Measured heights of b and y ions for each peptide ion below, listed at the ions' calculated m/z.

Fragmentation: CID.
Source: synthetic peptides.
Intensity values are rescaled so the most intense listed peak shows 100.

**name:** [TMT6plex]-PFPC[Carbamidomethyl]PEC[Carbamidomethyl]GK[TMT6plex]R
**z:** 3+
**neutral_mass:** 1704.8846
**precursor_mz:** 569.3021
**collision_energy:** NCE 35
Ion m/z	RA	assignment
175.12	3	y1
295.20	5	y3++
327.22	1	b1
375.22	76	y4++
474.29	40	b2
488.27	12	y6++
589.40	3	y3
616.81	100	y8++
690.34	21	y9++
731.37	31	b4
749.43	5	y4
766.39	37	b9++
957.47	28	b6
975.52	8	y6
1135.55	1	y7
1232.61	8	y8
1379.68	2	y9

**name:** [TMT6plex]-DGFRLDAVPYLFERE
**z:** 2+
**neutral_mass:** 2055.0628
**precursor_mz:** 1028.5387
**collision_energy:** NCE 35
Ion m/z	RA	assignment
345.20	2	b1
705.39	1	b4
738.91	1	b11++
812.44	1	b12++
818.47	1	b5
856.42	100	y6
876.96	1	b13++
933.50	18	b6
953.47	7	y7
955.01	12	b14++
1004.54	2	b7
1052.54	2	y8
1103.60	3	b8
1123.58	28	y9
1238.61	2	y10
1351.69	3	y11
1711.88	1	y14
1752.92	1	b13

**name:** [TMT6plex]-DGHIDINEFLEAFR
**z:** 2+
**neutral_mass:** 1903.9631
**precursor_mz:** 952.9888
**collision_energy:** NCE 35
Ion m/z	RA	assignment
345.20	15	b1
393.22	12	y3
402.22	7	b2
497.76	3	b7++
522.27	4	y4
539.28	31	b3
562.28	16	b8++
627.31	3	y10++
635.35	13	y5
652.36	19	b4
683.85	2	y11++
692.36	3	b10++
752.38	1	y12++
756.88	7	b11++
767.39	93	b5
780.89	3	y13++
782.42	24	y6
792.40	4	b12++
865.93	2	b13++
880.47	13	b6
911.46	8	y7
994.52	7	b7
1025.51	20	y8
1123.56	16	b8
1138.59	100	y9
1253.62	44	y10
1270.63	7	b9
1366.70	20	y11
1383.71	5	b10
1503.76	6	y12
1512.75	12	b11
1560.78	27	y13
1583.79	3	b12
1730.86	7	b13

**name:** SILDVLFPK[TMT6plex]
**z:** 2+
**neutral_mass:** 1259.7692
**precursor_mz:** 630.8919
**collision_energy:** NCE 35
Ion m/z	RA	assignment
367.24	2	y4++
376.28	9	y1
429.23	3	b4
473.33	100	y2
474.29	11	y6++
528.30	14	b5
530.83	4	y7++
587.38	5	y8++
620.40	45	y3
641.39	10	b6
733.48	20	y4
788.46	58	b7
832.55	2	y5
885.51	4	b8
947.58	2	y6

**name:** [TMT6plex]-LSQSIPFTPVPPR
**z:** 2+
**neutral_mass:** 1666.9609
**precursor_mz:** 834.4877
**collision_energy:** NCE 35
Ion m/z	RA	assignment
343.25	14	b1
369.22	14	y3
430.29	9	b2
558.34	13	b3
565.35	14	y5
645.38	40	b4
666.39	5	y6
758.46	66	b5
813.46	5	y7
855.51	1	b6
910.51	100	y8
1002.58	7	b7
1023.60	13	y9
1103.63	13	b8
1110.63	21	y10
1238.69	10	y11
1299.75	24	b10
1325.72	39	y12
1493.86	2	b12

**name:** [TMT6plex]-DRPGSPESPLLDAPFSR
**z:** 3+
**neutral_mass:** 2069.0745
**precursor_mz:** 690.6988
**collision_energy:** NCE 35
Ion m/z	RA	assignment
345.20	3	b1
371.71	3	b5++
403.21	1	y7++
459.76	1	y8++
484.75	15	b7++
501.30	2	b2
506.27	8	y4
508.28	3	y9++
528.27	10	b8++
576.80	2	b9++
577.31	97	y5
633.34	14	b10++
664.85	1	y12++
742.40	2	b5
747.39	100	b12++
782.91	14	b13++
805.42	7	y7
831.44	1	b14++
863.45	4	y16++
904.97	2	b15++
918.50	3	y8
948.49	3	b16++
968.50	2	b7
1015.56	8	y9
1055.53	3	b8
1102.59	5	y10
1328.68	2	y12

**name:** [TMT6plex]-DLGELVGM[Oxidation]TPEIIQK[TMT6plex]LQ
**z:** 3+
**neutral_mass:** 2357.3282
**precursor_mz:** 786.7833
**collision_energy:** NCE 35
Ion m/z	RA	assignment
260.16	8	y2
345.20	20	b1
486.33	4	y6++
599.37	44	y8++
617.42	20	y3
644.35	8	b4
649.90	8	y9++
723.42	12	y10++
745.48	32	y4
751.93	20	y11++
757.43	28	b5
856.50	40	b6
858.56	24	y5
913.52	8	b7
971.65	16	y6
1007.58	56	y16++
1050.09	100	b15++
1060.55	12	b8
1100.69	24	y7
1106.64	68	b16++
1161.60	28	b9
1197.74	16	y8

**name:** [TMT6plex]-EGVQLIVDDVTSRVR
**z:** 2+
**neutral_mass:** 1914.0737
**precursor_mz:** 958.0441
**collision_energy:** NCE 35
Ion m/z	RA	assignment
359.21	7	b1
416.23	6	b2
430.29	2	y3
515.30	12	b3
517.32	2	y4
618.37	2	y5
636.87	7	y11++
643.36	22	b4
700.90	12	y12++
717.44	37	y6
750.43	1	y13++
756.45	31	b5
778.94	43	y14++
821.45	7	b13++
832.46	65	y7
869.53	29	b6
870.99	21	b14++
968.60	12	b7
1046.56	3	y9
1083.62	100	b8
1159.64	3	y10
1198.65	52	b9
1272.73	3	y11
1297.72	4	b10
1398.77	2	b11
1400.79	2	y12
1485.80	1	b12
1556.88	3	y14
1641.90	2	b13
1740.97	7	b14

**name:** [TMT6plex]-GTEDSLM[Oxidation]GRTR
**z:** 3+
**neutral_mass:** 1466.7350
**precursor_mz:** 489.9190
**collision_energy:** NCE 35
Ion m/z	RA	assignment
418.72	100	y7++
476.24	6	y8++
517.28	12	b3
632.31	76	b4
719.34	12	b5

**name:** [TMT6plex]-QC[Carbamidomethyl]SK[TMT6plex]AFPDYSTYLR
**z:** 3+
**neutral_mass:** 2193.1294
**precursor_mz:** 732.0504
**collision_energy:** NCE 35
Ion m/z	RA	assignment
358.23	5	b1
451.27	1	y3
481.78	13	b4++
507.75	1	y8++
517.30	25	b5++
518.26	5	b2
552.31	1	y4
590.83	54	b6++
605.29	2	b3
639.35	3	y5
696.87	100	b8++
778.40	6	b9++
795.43	4	y11++
802.41	54	y6
821.92	10	b10++
838.95	3	y12++
872.44	12	b11++
917.44	2	y7
918.96	11	y13++
953.97	11	b12++
1010.52	15	b13++
1014.49	27	y8
1033.59	2	b5
1161.56	4	y9
1180.65	3	b6
1232.59	3	y10